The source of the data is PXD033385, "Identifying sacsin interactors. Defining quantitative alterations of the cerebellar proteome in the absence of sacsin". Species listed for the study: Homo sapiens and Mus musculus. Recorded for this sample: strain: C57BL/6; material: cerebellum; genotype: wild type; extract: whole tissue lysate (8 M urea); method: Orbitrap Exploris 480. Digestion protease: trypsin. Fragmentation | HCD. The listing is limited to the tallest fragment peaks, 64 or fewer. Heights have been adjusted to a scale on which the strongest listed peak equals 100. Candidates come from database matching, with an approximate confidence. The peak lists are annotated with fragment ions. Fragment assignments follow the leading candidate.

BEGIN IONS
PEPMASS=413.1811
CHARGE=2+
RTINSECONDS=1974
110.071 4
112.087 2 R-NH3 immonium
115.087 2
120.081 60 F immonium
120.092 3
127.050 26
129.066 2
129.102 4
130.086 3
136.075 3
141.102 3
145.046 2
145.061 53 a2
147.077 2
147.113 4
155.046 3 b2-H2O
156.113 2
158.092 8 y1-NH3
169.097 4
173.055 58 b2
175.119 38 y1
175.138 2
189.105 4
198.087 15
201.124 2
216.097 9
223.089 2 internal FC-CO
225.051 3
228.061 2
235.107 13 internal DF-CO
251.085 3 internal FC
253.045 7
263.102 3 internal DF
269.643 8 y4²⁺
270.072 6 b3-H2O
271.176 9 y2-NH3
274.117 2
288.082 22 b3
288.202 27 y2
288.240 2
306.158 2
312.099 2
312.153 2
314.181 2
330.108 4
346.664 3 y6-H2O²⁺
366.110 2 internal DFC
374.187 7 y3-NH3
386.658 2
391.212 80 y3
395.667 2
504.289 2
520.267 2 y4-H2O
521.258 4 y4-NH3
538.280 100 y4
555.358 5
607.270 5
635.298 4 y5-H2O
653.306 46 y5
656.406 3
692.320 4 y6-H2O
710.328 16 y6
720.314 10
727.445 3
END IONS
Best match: DGDFCIR
Estimated confidence: 95%
Modifications: none
Molecular formula: C34H52N10O12S
Calculated monoisotopic mass: 824.3487 Da
Bonds covered: 6 of 6
Measured neutral mass: 824.348 Da
Order not fixed by the main ion series: none